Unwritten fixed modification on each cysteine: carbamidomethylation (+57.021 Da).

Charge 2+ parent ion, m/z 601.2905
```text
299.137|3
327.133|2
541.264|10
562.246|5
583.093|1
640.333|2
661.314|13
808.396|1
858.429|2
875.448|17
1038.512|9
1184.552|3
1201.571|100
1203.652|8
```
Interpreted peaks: a2 at 299.137, b2 at 327.133, b3 at 541.264, y5 at 562.246, b4 at 640.333, y6 at 661.314, y7 at 875.448, y8 at 1038.512, parent at 1201.571
Call: YYK(+86.04)VDENGK, 90%
PTMs: hydroxyisobutyrylation on K3
Intensity explained: 91%
Organism: Mus musculus
Precursor neutral mass: 1200.566 Da
Order not shown by the fragments: D5-K9

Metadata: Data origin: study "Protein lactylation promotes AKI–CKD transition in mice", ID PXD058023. The sample under study is from Mus musculus. Experimental condition: material: kidney. enzyme=trypsin. Instrument = timsTOF Pro. Fragments with a clear isotope pattern were recalculated as singly charged ions.